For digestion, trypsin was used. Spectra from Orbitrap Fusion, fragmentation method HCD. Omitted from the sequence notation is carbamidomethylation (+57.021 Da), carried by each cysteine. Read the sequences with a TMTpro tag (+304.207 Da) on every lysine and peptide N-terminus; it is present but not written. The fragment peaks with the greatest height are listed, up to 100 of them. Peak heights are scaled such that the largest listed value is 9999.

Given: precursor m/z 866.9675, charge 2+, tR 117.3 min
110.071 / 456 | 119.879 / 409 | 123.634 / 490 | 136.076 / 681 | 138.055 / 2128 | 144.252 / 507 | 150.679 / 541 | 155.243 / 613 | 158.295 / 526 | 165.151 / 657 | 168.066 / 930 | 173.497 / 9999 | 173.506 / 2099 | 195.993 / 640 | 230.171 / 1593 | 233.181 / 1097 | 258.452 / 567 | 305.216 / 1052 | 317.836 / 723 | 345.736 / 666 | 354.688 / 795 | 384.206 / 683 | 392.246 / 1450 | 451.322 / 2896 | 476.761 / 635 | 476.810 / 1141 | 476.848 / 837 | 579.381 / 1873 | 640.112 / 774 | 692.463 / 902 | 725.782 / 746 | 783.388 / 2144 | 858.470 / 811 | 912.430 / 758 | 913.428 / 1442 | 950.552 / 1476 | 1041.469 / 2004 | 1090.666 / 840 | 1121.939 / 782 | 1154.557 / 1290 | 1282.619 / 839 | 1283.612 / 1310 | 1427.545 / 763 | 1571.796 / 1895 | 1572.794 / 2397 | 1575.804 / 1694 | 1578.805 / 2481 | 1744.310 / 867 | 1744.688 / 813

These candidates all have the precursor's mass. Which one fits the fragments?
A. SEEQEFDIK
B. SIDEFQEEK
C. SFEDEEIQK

(C)
b and y ions matched: 3 for A, 3 for B and 10 for C.

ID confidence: confident, 99%
Annotated peaks: 305.22 is intact tag, 392.25 is b1, 451.32 is y1, 579.38 is y2, 692.46 is y3, 783.39 is b4, 912.43 is b5, 950.55 is y5, 1041.47 is b6, 1154.56 is b7, 1282.62 is b8, 1283.61 is b8 iso1